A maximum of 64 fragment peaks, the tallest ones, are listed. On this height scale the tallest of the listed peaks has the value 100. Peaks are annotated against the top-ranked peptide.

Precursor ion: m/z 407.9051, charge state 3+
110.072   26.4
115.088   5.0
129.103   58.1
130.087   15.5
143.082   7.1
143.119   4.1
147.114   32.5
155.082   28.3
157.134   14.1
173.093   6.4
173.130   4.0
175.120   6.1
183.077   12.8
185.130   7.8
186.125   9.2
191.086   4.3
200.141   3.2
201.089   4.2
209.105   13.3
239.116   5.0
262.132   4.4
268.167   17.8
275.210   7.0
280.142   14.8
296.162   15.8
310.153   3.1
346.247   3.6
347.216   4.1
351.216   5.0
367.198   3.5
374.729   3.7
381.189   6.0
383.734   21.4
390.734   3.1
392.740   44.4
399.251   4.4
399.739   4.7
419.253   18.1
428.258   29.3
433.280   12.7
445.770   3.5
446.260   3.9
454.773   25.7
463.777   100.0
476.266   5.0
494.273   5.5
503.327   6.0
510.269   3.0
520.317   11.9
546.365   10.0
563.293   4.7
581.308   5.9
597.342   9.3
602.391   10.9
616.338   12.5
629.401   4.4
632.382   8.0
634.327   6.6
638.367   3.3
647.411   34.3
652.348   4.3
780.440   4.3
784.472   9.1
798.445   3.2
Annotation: [(110.072, "H immonium"), (115.088, "internal AA-28"), (129.103, "y1-18"), (130.087, "y1-17"), (143.082, "internal AA"), (147.114, "y1"), (155.082, "a2"), (157.134, "internal AI-28"), (183.077, "b2"), (185.130, "internal AI"), (200.141, "internal AK"), (209.105, "internal AH"), (239.116, "internal HT"), (268.167, "a3"), (275.210, "y2"), (280.142, "internal AAH"), (296.162, "b3"), (310.153, "internal AHT"), (346.247, "y3"), (347.216, "y10^3+"), (367.198, "b4"), (381.189, "internal AAHT"), (383.734, "y7-18^2+"), (392.740, "y7^2+"), (419.253, "y8-18^2+"), (428.258, "y8^2+"), (433.280, "y4"), (454.773, "y9-18^2+"), (463.777, "y9^2+"), (520.317, "y10^2+"), (546.365, "y5"), (629.401, "y6-18"), (647.411, "y6"), (784.472, "y7")]
Possible peptides: {"[Glu->pyro-Glu]-EAIAAHTLSAKK": 0.75}
Precursor neutral mass: 1220.693 Da

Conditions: The sample derives from Acididesulfobacillus acetoxydans. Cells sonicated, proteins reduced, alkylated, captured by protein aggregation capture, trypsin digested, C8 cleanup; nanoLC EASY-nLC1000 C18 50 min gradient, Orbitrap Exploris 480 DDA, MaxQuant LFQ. Sample details: strain: DSM 29876; material: cells; medium: anoxic basal medium with glycerol and yeast extract; time: mid-exponential phase; treatment: nitrate as electron acceptor (20 mM nitrate). enzyme=trypsin. MS instrument: Orbitrap Exploris 480 | fragmentation: HCD.